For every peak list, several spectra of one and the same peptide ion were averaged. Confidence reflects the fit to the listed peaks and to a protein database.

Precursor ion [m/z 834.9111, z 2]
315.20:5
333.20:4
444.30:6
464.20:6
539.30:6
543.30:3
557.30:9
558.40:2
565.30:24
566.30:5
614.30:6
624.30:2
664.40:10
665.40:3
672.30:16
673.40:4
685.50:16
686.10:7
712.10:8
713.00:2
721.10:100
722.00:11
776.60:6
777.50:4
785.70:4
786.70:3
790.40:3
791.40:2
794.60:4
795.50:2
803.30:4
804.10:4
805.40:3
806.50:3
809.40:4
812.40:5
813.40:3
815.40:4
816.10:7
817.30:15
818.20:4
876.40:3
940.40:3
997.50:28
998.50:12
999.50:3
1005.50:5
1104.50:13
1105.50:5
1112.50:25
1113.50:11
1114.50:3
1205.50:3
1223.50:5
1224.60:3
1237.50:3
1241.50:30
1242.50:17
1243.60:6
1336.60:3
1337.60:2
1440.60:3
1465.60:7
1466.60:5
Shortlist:
  VEAKEDGIYVTMEGK, 0.99
Intensity explained: 73%
Bond coverage: 11 of 14
Source protein: Dihydrolipoyl dehydrogenase (lpdA, P0A9P0)
Protein positions: 241-255
Species: Escherichia coli
Residues the ladder does not order: V1-E2, I8-Y9, G14-K15
Peak labels:
| m/z | ion |
|---|---|
| 315.20 | y3-H2O |
| 333.20 | y3 |
| 464.20 | y4 |
| 539.30 | b5-H2O |
| 557.30 | b5 |
| 558.40 | b5 M+1 |
| 565.30 | y5 |
| 566.30 | y5 M+1 |
| 664.40 | y6 |
| 665.40 | y6 M+1 |
| 672.30 | b6 |
| 673.40 | b6 M+1 |
| 685.50 | y12++ |
| 721.10 | y13++ |
| 809.40 | y7-H2O |
| 940.40 | y8 |
| 997.50 | y9 |
| 998.50 | y9 M+1 |
| 1005.50 | b9 |
| 1104.50 | b10 |
| 1105.50 | b10 M+1 |
| 1112.50 | y10 |
| 1113.50 | y10 M+1 |
| 1205.50 | b11 |
| 1223.50 | y11-H2O |
| 1241.50 | y11 |
| 1242.50 | y11 M+1 |
| 1336.60 | b12 |
| 1337.60 | b12 M+1 |
| 1440.60 | y13 |
| 1465.60 | b13 |
| 1466.60 | b13 M+1 |

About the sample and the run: Sample species: Escherichia coli. How were the ions fragmented? By CID. Fragments were measured at unit resolution, so match them within 0.5 m/z.